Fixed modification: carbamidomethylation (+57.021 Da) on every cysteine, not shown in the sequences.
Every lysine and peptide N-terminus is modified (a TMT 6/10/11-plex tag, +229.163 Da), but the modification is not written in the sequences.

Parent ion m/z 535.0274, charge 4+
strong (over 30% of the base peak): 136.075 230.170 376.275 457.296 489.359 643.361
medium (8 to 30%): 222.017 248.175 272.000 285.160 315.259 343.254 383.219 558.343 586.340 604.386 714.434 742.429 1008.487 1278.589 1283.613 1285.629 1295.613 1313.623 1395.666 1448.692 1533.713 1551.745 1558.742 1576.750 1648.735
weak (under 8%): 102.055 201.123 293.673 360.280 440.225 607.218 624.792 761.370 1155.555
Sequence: LNEGVVEFASYGDLK with a calcium ion in place of two protons (+37.947 Da); the site is not settled
Certainty: good, 90%
Protein's organism: Mus musculus
Fragment ions: 102.055 = imm. E; 136.075 = imm. Y; 230.170 = tag ion; 315.259 = a(1); 343.254 = b(1); 376.275 = y(1); 457.296 = b(2); 489.359 = y(2); 558.343 = a(3); 586.340 = b(3); 604.386 = y(3); 643.361 = b(4); 714.434 = a(5); 742.429 = b(5); 1008.487 = b(7); 1155.555 = b(8); 1278.589 = y(9)-H2O; 1285.629 = a(10); 1295.613 = b(10)-H2O; 1313.623 = b(10); 1395.666 = y(10); 1533.713 = b(12); 1551.745 = y(12); 1648.735 = b(13)

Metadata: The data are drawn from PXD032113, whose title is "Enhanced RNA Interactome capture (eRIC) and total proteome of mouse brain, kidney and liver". The analysed material came from Mus musculus. Recorded for this sample: strain: C57BL/6J; genotype: wild type. Proteolysis was carried out with trypsin. The mass spectrometer used for acquisition was Orbitrap Fusion Lumos.